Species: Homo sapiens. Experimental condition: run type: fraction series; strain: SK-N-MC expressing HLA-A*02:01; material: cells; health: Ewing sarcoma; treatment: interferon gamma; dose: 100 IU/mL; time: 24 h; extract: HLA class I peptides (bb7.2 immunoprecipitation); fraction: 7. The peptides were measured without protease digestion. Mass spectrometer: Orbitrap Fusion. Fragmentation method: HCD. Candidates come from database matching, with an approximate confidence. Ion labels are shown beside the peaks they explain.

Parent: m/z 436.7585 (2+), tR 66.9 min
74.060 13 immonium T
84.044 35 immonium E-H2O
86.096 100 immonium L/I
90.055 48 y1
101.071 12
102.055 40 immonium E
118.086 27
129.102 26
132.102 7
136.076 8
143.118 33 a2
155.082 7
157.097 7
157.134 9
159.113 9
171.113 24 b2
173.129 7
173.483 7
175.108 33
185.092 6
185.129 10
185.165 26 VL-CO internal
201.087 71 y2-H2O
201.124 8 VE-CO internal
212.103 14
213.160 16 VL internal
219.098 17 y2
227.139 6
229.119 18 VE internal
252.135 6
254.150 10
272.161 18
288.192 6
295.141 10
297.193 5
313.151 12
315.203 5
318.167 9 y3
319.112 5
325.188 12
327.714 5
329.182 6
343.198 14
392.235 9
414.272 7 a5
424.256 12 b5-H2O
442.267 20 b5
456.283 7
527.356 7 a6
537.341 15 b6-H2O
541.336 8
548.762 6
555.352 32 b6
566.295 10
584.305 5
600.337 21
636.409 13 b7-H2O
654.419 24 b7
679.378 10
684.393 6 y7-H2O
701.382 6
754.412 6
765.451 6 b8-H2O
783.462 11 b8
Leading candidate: AVLTGLVEA
Est. probability: 80%
Alternative assignments: VLGTAIVEA (5%)
The fragments do not clearly separate these candidates.
Measured neutral mass: 871.502 Da
Likely co-fragmented peptide: GLTPSQIGV [z=2] - y1 = 118.09, y2 = 175.11, b3 = 272.16, y3 = 288.19, b6 = 584.31, y6 = 600.34, y7 = 701.38, b8 = 754.41